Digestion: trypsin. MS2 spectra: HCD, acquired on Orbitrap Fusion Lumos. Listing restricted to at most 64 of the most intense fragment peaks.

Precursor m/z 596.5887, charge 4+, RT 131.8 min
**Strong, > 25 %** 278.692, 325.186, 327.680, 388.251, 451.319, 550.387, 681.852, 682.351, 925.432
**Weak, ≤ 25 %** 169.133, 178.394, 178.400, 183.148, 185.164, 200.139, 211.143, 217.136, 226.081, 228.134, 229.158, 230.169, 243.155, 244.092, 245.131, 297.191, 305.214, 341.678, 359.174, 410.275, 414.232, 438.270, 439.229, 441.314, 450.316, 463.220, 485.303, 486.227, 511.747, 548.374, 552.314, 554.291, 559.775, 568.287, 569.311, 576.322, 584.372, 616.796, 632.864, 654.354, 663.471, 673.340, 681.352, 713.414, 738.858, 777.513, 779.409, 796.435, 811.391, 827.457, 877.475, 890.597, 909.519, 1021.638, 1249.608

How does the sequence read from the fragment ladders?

Neutral mass 2382.326 Da (precursor m/z 596.5887, 4+).

Start at 19.018 (water plus a proton) and follow the y series from the C-terminus:
y1 451.319: +432.301 = K(+304.21)
y2 550.387: +99.068 = V
y3 663.471: +113.084 = L/I
y4 777.513: +114.042 = N
y5 890.597: +113.084 = L/I
y6 1021.638: +131.041 = M
Last y ion to MH+: 1361.69 = a gap, not read here

Take a proton (1.007) as the start and read the b series from the N-terminus:
b1 486.227: +485.220 = T(+79.97) with the terminal +304.21
b3 682.351: +196.124 = possibly P + V (order not shown)
b4 811.391: +129.040 = E
b5 925.432: +114.041 = N
b 1249.608: +324.176 = a gap, not read here

From b 1249.608, y 1021.638 and the neutral mass: 113.09 = L/I

Partial sequence: [TMTpro]-T[Phospho][196.124 Da]EN[324.176 Da]LMLNLVK[TMTpro]. Any L could be I.

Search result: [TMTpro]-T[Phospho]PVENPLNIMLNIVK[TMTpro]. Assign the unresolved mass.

PV weighs 196.121, for the gap of 196.124.
PLN weighs 324.180, for the gap of 324.176.
Whole peptide: calculated 2382.324 Da, measured 2382.326.

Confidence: high
Identified fragments: 451.32 y1 | 550.39 y2 | 663.47 y3 | 777.51 y4 | 890.60 y5 | 1021.64 y6 | 486.23 b1 | 682.35 b3 | 811.39 b4 | 925.43 b5 | 1249.61 b8 | 485.30 b2-H3PO4 | 584.37 b3-H3PO4 | 713.41 b4-H3PO4 | 827.46 b5-H3PO4 | 654.35 a3 | 183.15 int. PL-CO | 200.14 int. LN-CO | 211.14 int. PL | 217.14 int. IM-CO | 226.08 int. EN-H2O | 228.13 int. LN | 244.09 int. EN | 245.13 int. IM | 325.19 int. NPL | 359.17 int. NIM | 438.27 int. PLNI | 439.23 int. NPLN | 569.31 int. PLNIM | 305.21 cleaved tag